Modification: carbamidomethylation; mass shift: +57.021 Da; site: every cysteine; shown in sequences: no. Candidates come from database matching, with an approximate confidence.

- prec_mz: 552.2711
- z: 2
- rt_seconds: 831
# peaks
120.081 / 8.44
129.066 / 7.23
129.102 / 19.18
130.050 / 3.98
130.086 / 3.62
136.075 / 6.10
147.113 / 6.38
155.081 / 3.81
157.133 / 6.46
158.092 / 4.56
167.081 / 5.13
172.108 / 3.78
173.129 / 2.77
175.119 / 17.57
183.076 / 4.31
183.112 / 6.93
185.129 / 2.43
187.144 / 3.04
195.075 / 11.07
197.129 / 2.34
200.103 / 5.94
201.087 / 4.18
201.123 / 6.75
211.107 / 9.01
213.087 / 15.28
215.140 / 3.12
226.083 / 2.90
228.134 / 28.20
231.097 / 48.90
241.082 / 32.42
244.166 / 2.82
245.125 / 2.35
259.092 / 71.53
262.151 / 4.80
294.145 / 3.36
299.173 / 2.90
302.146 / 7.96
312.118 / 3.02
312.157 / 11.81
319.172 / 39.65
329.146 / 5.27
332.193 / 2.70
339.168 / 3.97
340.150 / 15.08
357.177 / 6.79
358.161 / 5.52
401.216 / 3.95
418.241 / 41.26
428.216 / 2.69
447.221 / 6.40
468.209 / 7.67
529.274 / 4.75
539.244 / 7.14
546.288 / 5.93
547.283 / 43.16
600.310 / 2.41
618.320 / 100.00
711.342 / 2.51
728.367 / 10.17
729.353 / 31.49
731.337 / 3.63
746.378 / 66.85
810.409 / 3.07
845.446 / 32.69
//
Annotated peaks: y6+ 618.320, b2+ 259.092, y7+ 746.378, a2+ 231.097, y5+ 547.283, y4+ 418.241, y3+ 319.172, y8+ 845.446, b2-H2O+ 241.082, y7-NH3+ 729.353, int. VQ 228.134, y1+ 175.119, b3-H2O+ 340.150, y7-H2O+ 728.367, y3-NH3+ 302.146, b4-H2O+ 468.209, b5-H2O+ 539.244, int. EVQ 357.177, int. QA 200.103, b3+ 358.161, int. QAE 329.146, y2+ 262.151, y5-H2O+ 529.274, y1-NH3+ 158.092, int. AE-H2O 183.076, int. AE 201.087, int. EVQ-H2O 339.168, y4-NH3+ 401.216, int. QA-CO 172.108, int. VQA 299.173, int. EVQA 428.216, y6-H2O+ 600.310, y2-NH3+ 245.125
ID: EEVQAEVGSR (prob. 99%)
Modified residues: none; Precursor mass error: +2.0 ppm; Explained intensity: 79%; Bond coverage: 8 of 9; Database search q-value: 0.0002; Measured neutral mass: 1102.528 Da

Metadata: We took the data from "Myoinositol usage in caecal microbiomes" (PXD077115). Sample: Gallus gallus. Sample conditions: material: enrichment culture cell pellet from caecal digesta; treatment: 13C-labelled myo-inositol, 1 mM; dose: 1 mM; time: 8 hour incubation; medium: anaerobic minimal medium, 39 °C. The protein sample was treated with trypsin for digestion. Recorded with HCD fragmentation (instrument: Q Exactive HF).